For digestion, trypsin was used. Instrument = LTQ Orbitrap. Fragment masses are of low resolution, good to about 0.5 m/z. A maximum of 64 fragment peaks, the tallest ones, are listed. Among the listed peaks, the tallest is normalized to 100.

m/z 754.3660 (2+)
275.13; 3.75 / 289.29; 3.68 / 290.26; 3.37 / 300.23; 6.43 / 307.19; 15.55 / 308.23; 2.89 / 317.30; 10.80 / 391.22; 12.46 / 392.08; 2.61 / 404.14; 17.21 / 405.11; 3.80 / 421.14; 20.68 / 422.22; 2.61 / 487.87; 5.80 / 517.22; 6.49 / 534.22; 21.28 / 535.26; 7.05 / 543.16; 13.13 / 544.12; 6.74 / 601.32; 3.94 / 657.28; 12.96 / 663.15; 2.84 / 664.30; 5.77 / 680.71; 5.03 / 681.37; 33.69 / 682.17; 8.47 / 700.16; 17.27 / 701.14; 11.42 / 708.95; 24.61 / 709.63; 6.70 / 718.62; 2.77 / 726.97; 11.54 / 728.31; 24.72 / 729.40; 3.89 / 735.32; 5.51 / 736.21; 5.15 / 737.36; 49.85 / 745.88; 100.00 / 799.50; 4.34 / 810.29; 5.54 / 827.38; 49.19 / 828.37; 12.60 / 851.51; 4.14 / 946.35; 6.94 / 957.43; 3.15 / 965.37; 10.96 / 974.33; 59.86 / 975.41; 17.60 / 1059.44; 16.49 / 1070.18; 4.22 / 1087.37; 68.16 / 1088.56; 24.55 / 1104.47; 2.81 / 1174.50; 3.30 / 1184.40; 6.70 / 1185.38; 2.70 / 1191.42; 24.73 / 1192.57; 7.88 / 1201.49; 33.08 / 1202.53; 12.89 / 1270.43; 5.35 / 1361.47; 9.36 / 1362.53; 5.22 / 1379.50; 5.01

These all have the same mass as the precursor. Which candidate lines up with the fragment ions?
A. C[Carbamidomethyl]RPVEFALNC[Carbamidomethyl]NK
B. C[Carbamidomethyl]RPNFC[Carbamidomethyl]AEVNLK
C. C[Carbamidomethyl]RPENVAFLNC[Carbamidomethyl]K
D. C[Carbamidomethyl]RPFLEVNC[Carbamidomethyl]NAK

C[Carbamidomethyl]RPENVAFLNC[Carbamidomethyl]K, listed as C.

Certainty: 99%
Assignments: [(307.19, "y2"), (421.14, "y3"), (534.22, "y4"), (681.37, "y5"), (851.51, "y7"), (965.37, "y8"), (1191.42, "y10"), (317.30, "b2"), (543.16, "b4"), (657.28, "b5"), (827.38, "b7"), (974.33, "b8"), (1087.37, "b9"), (1201.49, "b10"), (1361.47, "b11"), (404.14, "y3-NH3"), (517.22, "y4-NH3"), (663.15, "y5-H2O"), (664.30, "y5-NH3"), (735.32, "y6-NH3"), (1174.50, "y10-NH3"), (300.23, "b2-NH3"), (810.29, "b7-NH3"), (957.43, "b8-NH3"), (1184.40, "b10-NH3"), (728.31, "a6"), (946.35, "a8"), (1059.44, "a9"), (405.11, "y3-NH3 iso1"), (422.22, "y3 iso1"), (535.26, "y4 iso1"), (828.37, "b7 iso1"), (975.41, "b8 iso1"), (1088.56, "b9 iso1"), (1185.38, "b10-NH3 iso1"), (1192.57, "y10 iso1"), (1202.53, "b10 iso1"), (1362.53, "b11 iso1")]